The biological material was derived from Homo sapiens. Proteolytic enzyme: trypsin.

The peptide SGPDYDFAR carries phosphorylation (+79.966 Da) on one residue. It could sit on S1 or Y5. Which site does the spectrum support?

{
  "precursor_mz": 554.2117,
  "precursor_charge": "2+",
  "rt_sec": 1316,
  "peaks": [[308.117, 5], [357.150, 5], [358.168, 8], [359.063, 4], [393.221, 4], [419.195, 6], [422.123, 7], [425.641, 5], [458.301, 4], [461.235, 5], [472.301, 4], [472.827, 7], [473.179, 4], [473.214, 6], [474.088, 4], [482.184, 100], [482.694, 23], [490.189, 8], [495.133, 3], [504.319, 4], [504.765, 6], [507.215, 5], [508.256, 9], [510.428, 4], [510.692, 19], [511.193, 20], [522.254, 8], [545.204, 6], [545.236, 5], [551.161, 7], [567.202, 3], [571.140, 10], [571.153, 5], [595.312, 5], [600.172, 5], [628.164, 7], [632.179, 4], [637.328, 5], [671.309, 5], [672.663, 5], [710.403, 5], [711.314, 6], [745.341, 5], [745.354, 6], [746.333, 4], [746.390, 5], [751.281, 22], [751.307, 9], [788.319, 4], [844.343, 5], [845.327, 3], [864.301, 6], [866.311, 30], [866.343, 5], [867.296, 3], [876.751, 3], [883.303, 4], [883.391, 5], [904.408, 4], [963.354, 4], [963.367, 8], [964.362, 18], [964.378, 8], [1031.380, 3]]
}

The modified residue is Y5: SGPDY(ph)DFAR. The assignment to Y5 agrees with y7^2 at 482.184, y5 at 751.281 and y6 at 866.311, while the assignment to S1 does not.

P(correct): 99%
Peak assignments:
- y3, 393.221
- y7-H2O^2, 473.179
- int DY(ph)D, 474.088
- y7^2, 482.184
- y4, 508.256
- y8^2, 510.692
- y8^2 13C, 511.193
- parent-H2O^2, 545.204
- b5, 600.172
- y5, 751.281
- y6, 866.311
- y7, 963.367
- y7 13C, 964.378